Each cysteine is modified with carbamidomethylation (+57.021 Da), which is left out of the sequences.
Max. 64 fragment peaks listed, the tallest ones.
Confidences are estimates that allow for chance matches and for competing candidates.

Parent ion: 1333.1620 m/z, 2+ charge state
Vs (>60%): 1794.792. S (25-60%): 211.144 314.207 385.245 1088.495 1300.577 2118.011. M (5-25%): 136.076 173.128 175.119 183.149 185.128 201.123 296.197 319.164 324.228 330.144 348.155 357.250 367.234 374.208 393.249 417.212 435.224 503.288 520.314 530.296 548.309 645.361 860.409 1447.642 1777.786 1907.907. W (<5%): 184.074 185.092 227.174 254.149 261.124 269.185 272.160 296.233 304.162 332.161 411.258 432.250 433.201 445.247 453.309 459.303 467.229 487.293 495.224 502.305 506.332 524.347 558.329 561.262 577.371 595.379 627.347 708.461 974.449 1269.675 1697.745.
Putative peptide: SILAYPIIPSYFPDNNPTTQEER
Probability: 99%
Calculated monoisotopic mass: 2664.3071 Da
Bond coverage: 16 of 22
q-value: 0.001
Observed mass: 2664.309 Da
Annotation:
mz,ion
175.12,y(1) +R
304.16,y(2) +E
433.20,y(3) +E
561.26,y(4) +Q
860.41,y(7) +PTT
974.45,y(8) +N
1088.50,y(9) +N
1300.58,y(11) +PD
1447.64,y(12) +F
1697.75,y(14) +SY
1794.79,y(15) +P
2118.01,y(18) +PII
201.12,b(2) +SI
314.21,b(3) +L
385.25,b(4) +A
548.31,b(5) +Y
645.36,b(6) +P
296.20,b(3)-H2O
367.23,b(4)-H2O
530.30,b(5)-H2O
627.35,b(6)-H2O
173.13,a(2)
357.25,a(4)
520.31,a(5)
183.15,PI-CO internal
185.09,PS internal
185.13,LA internal
211.14,PI internal
227.17,IL internal
261.12,YP internal
324.23,PII internal
330.14,PSY-H2O internal
332.16,AYP internal
348.16,PSY internal
374.21,YPI internal
411.26,IIPS internal
445.25,LAYP internal
487.29,YPII internal
495.22,PSYF internal
136.08,Imm-Y

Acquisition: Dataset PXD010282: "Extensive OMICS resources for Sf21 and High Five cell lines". The study covers Spodoptera frugiperda and Trichoplusia ni. Conditions of this sample: strain: Sf21; material: cells; extract: tryptic peptides, high pH reversed-phase prefractionated; method: MaxQuant Andromeda peak list, HCD FTMS. Enzymatic digestion was performed using trypsin. Where isotope peaks gave a fragment's charge, it was converted to its singly charged m/z.